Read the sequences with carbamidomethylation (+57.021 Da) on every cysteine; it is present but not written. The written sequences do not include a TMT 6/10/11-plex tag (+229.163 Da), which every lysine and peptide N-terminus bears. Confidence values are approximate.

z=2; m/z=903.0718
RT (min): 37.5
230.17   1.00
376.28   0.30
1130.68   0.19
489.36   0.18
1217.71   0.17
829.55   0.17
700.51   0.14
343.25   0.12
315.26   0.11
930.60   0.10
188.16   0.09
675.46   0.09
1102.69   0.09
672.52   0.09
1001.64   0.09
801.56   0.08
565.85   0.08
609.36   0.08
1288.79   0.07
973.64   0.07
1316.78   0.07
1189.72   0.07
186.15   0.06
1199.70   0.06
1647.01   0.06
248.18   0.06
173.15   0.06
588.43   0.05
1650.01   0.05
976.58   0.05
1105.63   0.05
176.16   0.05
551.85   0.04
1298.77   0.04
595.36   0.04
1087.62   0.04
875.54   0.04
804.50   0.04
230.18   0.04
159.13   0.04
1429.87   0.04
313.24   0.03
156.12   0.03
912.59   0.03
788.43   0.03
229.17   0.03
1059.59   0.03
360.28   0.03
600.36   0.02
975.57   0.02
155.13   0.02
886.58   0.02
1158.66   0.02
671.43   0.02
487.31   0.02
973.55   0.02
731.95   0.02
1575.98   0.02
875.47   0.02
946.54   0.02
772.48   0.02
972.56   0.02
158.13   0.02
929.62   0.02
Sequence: LKETAESVLK, probability 0.99
Mass error: +0.7 ppm
Share of listed intensity explained: 79%
Bonds covered: 9 of 9
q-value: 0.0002
Source protein: Heat shock 70 kDa protein 4 (Hspa4, O88600)
Location: 125-134
Organism: Rattus norvegicus
Order not fixed by the main ion series: none
Interpreted peaks: 376.28 -> y1, 489.36 -> y2, 588.43 -> y3, 675.46 -> y4, 804.50 -> y5, 875.54 -> y6, 976.58 -> y7, 1105.63 -> y8, 731.95 -> y9++, 343.25 -> b1, 700.51 -> b2, 829.55 -> b3, 930.60 -> b4, 1001.64 -> b5, 1130.68 -> b6, 565.85 -> b6++, 1217.71 -> b7, 609.36 -> b7++, 1316.78 -> b8, 1429.87 -> b9, 1087.62 -> y8-H2O, 912.59 -> b4-H2O, 1199.70 -> b7-H2O, 600.36 -> b7-H2O++, 1298.77 -> b8-H2O, 315.26 -> a1, 672.52 -> a2, 801.56 -> a3, 973.64 -> a5, 1102.69 -> a6, 1189.72 -> a7, 1288.79 -> a8, 487.31 -> int(KE), 230.17 -> cleaved tag

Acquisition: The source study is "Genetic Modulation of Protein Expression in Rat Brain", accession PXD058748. The sample originates from Rattus norvegicus. Peptides were generated by digestion with trypsin. Acquired on Orbitrap Fusion with HCD.